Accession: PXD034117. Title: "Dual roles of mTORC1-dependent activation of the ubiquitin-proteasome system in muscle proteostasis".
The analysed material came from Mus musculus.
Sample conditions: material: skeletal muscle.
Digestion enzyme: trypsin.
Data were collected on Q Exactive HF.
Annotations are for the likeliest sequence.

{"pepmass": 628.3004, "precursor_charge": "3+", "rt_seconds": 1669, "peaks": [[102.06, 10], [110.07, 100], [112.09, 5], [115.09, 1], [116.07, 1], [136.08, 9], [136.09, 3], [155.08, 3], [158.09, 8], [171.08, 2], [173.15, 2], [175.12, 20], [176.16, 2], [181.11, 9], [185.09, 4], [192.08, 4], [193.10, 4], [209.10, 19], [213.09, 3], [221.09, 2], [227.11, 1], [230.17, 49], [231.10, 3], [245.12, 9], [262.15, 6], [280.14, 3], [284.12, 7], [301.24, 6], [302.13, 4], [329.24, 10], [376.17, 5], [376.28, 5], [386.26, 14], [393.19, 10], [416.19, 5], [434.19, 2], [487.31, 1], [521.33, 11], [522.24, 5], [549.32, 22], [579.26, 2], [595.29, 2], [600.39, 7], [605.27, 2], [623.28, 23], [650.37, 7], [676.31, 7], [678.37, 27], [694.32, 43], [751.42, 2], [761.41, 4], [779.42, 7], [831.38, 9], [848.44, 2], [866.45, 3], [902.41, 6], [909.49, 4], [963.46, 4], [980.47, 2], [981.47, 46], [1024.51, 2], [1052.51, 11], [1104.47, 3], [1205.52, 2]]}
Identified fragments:
| m/z | ion |
|---|---|
| 175.12 | y1 +R |
| 262.15 | y2 +S |
| 393.19 | y3 +M |
| 522.24 | y4 +E |
| 623.28 | y5 +T |
| 694.32 | y6 +A |
| 831.38 | y7 +H |
| 416.19 | y7^2+ |
| 902.41 | y8 +A |
| 1104.47 | y10 +SD |
| 1205.52 | y11 +T |
| 329.24 | b1 +(tmt)-V |
| 386.26 | b2 +G |
| 549.32 | b3 +Y |
| 678.37 | b4 +E |
| 779.42 | b5 +T |
| 866.45 | b6 +S |
| 981.47 | b7 +D |
| 1052.51 | b8 +A |
| 595.29 | b9^2+ +H |
| 158.09 | y1-NH3 |
| 245.12 | y2-NH3 |
| 376.17 | y3-NH3 |
| 605.27 | y5-H2O |
| 676.31 | y6-H2O |
| 761.41 | b5-H2O |
| 848.44 | b6-H2O |
| 963.46 | b7-H2O |
| 301.24 | a1 |
| 521.33 | a3 |
| 650.37 | a4 |
| 751.42 | a5 |
| 1024.51 | a8 |
| 181.11 | int. AH-CO |
| 193.10 | int. GY-CO |
| 209.10 | int. AH |
| 213.09 | int. ET-H2O |
| 221.09 | int. GY |
| 231.10 | int. ET |
| 280.14 | int. AHA |
| 284.12 | int. ATE-H2O |
| 302.13 | int. ATE |
| 102.06 | E immonium |
| 110.07 | H immonium |
| 112.09 | R-NH3 immonium |
| 136.08 | Y immonium |
| 230.17 | whole tag |
ID: (tmt)-VGYETSDAHATEMSR
Confidence: confident
Molecular formula: C75[13C]4H124N21[15N]O29S; Theoretical neutral mass: 1881.8730 Da; Precursor mass error: +3.4 ppm; Cleavages seen: 14 of 14; From protein: Xin actin-binding repeat-containing protein 2 (Xirp2, Q4U4S6); Taxon: Mus musculus